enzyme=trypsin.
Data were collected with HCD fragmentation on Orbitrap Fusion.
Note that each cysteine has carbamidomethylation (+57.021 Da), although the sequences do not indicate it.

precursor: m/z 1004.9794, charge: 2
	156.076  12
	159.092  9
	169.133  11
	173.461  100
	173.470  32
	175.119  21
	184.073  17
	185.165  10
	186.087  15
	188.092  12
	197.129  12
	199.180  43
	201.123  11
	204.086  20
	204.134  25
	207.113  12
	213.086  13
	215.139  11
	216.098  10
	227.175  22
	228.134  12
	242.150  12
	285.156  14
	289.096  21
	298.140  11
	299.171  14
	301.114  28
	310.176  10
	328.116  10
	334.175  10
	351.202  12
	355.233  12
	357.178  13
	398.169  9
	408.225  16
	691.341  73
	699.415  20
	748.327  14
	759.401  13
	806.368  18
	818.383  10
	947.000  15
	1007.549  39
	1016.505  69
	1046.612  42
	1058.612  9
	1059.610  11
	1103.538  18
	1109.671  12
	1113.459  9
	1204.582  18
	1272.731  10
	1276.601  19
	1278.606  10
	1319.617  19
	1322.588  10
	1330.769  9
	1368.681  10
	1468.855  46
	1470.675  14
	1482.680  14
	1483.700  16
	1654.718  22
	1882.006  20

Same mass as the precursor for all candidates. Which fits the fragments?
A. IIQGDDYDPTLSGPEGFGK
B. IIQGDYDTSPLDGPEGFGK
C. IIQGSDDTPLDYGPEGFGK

B, IIQGDYDTSPLDGPEGFGK.

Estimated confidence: 99%
Assignments: 204.134: y2 | 351.202: y3 | 408.225: y4 | 691.341: y7 | 806.368: y8 | 1016.505: y10 | 1103.538: y11 | 1204.582: y12 | 1319.617: y13 | 1482.680: y14 | 1654.718: y16 | 227.175: b2 | 355.233: b3 | 334.175: y3-NH3 | 199.180: a2 | 299.171: int IQG | 301.114: int QGD